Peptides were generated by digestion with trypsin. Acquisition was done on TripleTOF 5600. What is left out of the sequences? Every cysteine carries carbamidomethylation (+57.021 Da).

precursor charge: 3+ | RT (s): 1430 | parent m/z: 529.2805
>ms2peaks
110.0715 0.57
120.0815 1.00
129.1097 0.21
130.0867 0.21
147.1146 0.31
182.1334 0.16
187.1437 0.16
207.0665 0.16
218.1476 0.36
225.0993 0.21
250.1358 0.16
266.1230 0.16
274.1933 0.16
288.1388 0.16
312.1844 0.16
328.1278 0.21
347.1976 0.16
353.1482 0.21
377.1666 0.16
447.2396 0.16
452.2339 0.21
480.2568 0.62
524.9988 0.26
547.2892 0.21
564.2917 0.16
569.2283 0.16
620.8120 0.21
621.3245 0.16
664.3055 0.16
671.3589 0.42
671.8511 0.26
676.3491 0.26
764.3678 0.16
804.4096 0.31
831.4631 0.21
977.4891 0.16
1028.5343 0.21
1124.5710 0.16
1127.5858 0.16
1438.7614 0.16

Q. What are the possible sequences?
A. FPTLVSHQESLEAK [0.99]

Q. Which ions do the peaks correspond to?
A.
110.07 imm. H
120.08 imm. F
130.09 y1-NH3
147.11 y1
218.15 y2
225.10 int SH
347.20 y3
447.24 b8-NH3(2+)
480.26 y13(3+)
564.29 y10(2+)
671.36 y12(2+)
676.35 y6
804.41 y7
1127.59 y10
1438.76 y13